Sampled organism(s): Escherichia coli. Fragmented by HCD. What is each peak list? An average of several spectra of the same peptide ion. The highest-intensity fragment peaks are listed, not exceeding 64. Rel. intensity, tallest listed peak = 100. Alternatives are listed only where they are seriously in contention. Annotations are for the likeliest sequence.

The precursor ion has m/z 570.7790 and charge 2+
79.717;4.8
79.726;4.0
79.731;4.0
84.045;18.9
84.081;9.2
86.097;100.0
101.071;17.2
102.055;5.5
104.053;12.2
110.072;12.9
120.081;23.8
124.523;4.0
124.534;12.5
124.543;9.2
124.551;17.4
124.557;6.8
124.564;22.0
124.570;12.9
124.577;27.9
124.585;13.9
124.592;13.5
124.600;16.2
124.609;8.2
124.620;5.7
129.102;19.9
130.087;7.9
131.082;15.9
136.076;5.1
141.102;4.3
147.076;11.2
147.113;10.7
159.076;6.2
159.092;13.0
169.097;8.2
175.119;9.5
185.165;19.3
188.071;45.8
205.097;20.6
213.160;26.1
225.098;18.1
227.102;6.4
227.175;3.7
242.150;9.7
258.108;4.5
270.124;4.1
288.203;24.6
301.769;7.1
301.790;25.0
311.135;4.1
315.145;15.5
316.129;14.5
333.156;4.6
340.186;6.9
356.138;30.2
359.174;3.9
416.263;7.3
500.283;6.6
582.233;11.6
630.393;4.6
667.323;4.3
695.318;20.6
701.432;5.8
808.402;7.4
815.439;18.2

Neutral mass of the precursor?
Result 1139.543 Da; calc: (m/z − 1.00728) × 2.

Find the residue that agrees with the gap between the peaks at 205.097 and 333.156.
The gap comes to 128.059. The residue that fits is glutamine (Q), residue mass 128.059.

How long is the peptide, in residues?
A total of 9 residues.

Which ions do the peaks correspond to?
mz,ion
84.045,immonium E-H2O
86.097,immonium L/I
101.071,immonium Q
102.055,immonium E
104.053,immonium M
110.072,immonium H
159.092,immonium W
205.097,y1
225.098,b2
227.102,b4²⁺
315.145,y2-H2O
316.129,y2-NH3
333.156,y2
340.186,internal-PEI
356.138,b3
582.233,b5
667.323,a6
695.318,b6
808.402,b7

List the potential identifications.
SHMPEILQW 0.99